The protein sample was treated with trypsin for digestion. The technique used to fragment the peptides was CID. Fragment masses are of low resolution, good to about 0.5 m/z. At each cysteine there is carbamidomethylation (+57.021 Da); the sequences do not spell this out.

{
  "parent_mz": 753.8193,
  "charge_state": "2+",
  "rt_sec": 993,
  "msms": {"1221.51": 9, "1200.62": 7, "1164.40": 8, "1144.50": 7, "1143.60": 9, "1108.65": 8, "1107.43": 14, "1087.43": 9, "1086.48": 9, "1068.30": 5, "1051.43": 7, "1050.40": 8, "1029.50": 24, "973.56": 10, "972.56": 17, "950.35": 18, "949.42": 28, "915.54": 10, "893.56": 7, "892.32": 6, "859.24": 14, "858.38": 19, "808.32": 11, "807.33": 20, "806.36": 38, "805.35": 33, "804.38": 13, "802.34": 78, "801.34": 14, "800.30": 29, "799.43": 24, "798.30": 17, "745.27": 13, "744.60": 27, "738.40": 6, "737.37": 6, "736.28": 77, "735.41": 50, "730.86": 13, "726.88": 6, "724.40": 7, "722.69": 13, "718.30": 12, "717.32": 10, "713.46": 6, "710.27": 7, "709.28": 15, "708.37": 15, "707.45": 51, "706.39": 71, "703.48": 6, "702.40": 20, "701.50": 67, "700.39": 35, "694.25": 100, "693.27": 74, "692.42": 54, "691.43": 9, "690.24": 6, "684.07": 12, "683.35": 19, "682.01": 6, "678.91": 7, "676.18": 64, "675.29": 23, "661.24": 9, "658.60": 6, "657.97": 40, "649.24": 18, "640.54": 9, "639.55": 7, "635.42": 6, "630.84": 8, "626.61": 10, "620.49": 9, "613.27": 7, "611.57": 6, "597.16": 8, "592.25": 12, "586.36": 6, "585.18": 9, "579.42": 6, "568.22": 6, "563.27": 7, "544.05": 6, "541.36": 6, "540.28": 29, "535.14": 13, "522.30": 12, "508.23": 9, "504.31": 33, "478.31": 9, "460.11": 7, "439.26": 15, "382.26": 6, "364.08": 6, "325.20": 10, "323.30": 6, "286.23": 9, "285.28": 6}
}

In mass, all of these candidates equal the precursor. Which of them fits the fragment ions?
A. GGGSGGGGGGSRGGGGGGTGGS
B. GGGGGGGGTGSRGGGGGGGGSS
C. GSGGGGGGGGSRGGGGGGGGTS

Candidate B.

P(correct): 0.99
Fragment matches: {"b5": 286.23, "b6-H2O": 325.20, "y5": 364.08, "b7-H2O": 382.26, "b8-H2O": 439.26, "y7-H2O": 460.11, "y7": 478.31, "y8": 535.14, "b9-H2O": 540.28, "b9-H2O 13C": 541.36, "y9": 592.25, "b10-H2O": 597.16, "y10": 649.24, "b20++": 657.97, "b21++": 701.50, "y11": 805.35, "b12": 858.38, "y12": 892.32, "b13": 915.54, "y13": 949.42, "y13 13C": 950.35, "b14": 972.56, "b14 13C": 973.56, "b15": 1029.50, "y14": 1050.40, "y14 13C": 1051.43, "b16": 1086.48, "y15": 1107.43, "b17": 1143.60, "b17 13C": 1144.50, "y16": 1164.40, "b18": 1200.62, "y17": 1221.51}